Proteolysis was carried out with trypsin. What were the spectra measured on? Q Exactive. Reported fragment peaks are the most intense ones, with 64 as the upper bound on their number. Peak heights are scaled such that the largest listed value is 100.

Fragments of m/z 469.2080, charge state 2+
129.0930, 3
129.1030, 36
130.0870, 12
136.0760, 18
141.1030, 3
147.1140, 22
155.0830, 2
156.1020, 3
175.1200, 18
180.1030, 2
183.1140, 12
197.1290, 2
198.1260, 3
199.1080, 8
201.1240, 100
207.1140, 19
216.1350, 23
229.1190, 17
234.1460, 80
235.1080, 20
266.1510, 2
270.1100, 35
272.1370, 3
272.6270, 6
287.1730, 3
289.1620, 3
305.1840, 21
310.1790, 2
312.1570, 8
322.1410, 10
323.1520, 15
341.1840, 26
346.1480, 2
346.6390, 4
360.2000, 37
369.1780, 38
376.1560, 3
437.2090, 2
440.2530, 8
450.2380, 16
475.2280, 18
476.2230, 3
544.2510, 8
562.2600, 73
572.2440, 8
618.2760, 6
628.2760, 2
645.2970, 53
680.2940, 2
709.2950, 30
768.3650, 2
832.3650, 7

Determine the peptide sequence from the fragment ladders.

Precursor at m/z 469.2080 and 2+, hence neutral mass 936.401 Da.

Beginning at water plus a proton (19.018), read the y ions from the C-terminus:
y1 175.1200: +156.1022 = R
y2 289.1620: +114.0420 = N
y3 360.2000: +71.0380 = A
y4 475.2280: +115.0280 = D
y5 562.2600: +87.0320 = S
y6 709.2950: +147.0350 = M(+15.99)
Going from the last y ion to the whole peptide (MH+): 228.11 = a gap (could be D + L/I, or E + V, in either order)

b ladder as read from the N-terminus, with a proton (1.007) as the base:
b2 229.1190: +228.1117 = a gap (could be D + L/I, or E + V, or M + P, in either order)
b3 376.1560: +147.0370 = M(+15.99)

Reading, N- to C-terminus: [228.1117]M(+15.99)SDANR (unresolved stretches are given as masses).

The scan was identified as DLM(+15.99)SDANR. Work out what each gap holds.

- DL: calculated 228.111, observed 228.1117
Its calculated mass is 936.397 Da, and the precursor gives 936.401.

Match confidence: 99%
What each peak is:
y1: 175.1200
y2: 289.1620
y3: 360.2000
y4: 475.2280
y5: 562.2600
y6: 709.2950
b2: 229.1190
b3: 376.1560
y2-NH3: 272.1370
y5-H2O: 544.2510
y5-H2O^2: 272.6270
y6-CH4SO: 645.2970
y6-H2O^2: 346.1480
y6-NH3^2: 346.6390
b3-CH4SO: 312.1570
a2: 201.1240
precursor-CH4SO^2: 437.2090